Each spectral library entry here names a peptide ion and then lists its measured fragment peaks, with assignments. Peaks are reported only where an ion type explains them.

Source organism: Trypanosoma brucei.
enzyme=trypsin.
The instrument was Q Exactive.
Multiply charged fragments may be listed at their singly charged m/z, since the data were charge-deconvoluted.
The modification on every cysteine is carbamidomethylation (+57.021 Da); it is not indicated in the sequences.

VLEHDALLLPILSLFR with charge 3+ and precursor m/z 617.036
(102.0553 5) <imm(E)>
(120.0810 18) <imm(F)>
(175.1194 16) <y(1)>
(183.1141 2) <int(LS-H2O)>
(183.1496 25) <int(LP-CO)>
(199.1811 2) <int(LL-CO)>
(201.1236 16) <int(LS)>
(211.1444 16) <int(LP)>
(227.1750 3) <int(LL)>
(305.1608 2) <y(2)-NH3>
(522.3038 24) <y(4)>
(635.3854 51) <y(5)>
(665.3290 16) <b(6)>
(748.4725 8) <y(6)>
(778.4111 39) <b(7)>
(845.5254 100) <y(7)>
(891.4953 37) <b(8)>
(1004.5788 3) <b(9)>
Confidence: 98%

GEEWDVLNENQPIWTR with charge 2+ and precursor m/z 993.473
(101.0718 10) <imm(Q)>
(159.0916 44) <imm(W)>
(175.1190 28) <y(1)>
(187.0708 24) <b(2)>
(276.1668 53) <y(2)>
(302.1144 9) <int(WD)>
(462.2452 47) <y(3)>
(672.3824 100) <y(5)>
(800.4427 12) <y(6)>
(914.4719 13) <y(7)>
(1043.5204 15) <y(8)>
(1157.5782 81) <y(9)>
(1270.6366 64) <y(10)>
Confidence: 99%

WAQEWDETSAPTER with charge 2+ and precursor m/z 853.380
(101.0716 28) <imm(Q)>
(158.0945 7) <y(1)-NH3>
(159.0921 52) <imm(W)>
(175.1194 38) <y(1)>
(386.1807 18) <b(3)>
(502.2643 100) <y(4)>
(573.3005 22) <y(5)>
(587.2620 13) <y(10)-H2O^2>
(660.3282 35) <y(6)>
(715.8074 20) <y(12)-H2O^2>
(761.3789 33) <y(7)>
(890.4193 30) <y(8)>
(1005.4446 88) <y(9)>
(1191.5190 78) <y(10)>
(1320.5704 40) <y(11)>
Confidence: 90%